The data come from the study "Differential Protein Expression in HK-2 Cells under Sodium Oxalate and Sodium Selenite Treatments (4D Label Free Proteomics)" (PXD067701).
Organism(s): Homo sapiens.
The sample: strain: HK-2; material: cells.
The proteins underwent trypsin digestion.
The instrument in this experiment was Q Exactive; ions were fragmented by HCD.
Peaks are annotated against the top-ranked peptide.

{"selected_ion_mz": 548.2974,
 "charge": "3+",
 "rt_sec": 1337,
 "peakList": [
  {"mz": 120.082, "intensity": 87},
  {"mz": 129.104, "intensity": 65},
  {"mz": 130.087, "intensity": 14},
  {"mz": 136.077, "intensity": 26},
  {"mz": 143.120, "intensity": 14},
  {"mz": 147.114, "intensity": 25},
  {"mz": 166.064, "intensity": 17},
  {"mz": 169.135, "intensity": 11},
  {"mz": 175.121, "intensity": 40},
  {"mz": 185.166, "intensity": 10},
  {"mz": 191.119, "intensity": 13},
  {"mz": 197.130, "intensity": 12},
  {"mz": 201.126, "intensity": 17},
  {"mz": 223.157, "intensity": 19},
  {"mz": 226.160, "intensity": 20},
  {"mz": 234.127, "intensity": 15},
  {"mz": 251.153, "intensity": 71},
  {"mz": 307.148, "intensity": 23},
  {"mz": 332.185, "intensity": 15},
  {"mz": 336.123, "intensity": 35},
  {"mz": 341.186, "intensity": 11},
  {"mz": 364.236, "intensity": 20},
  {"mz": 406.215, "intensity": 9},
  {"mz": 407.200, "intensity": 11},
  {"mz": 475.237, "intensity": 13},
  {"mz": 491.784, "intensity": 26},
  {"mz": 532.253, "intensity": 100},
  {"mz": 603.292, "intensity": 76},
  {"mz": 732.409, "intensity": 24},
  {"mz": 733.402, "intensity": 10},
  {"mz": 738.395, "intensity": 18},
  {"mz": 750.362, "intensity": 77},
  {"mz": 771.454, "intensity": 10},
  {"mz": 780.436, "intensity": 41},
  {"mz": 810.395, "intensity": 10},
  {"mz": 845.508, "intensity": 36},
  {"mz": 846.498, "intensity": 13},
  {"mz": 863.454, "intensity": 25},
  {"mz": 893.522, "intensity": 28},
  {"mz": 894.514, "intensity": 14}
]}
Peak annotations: imm F (120.082), internal PV-28 (169.135), y1 (175.121), internal PV (197.130), b2 (226.160), b7^2 (341.186), y5 (532.253), y6 (603.292), y7 (750.362), b8 (780.436), y8 (863.454), b9 (893.522)
Possible identities:
1. PKPSSSPVIFAGGQDR | 0.90
Mods: none; Matched intensity: 47%; Bond coverage: 7 of 15; From protein: Poly(rC)-binding protein 2 (PCBP2, Q15366); Residues: 184-199; Protein's organism: Homo sapiens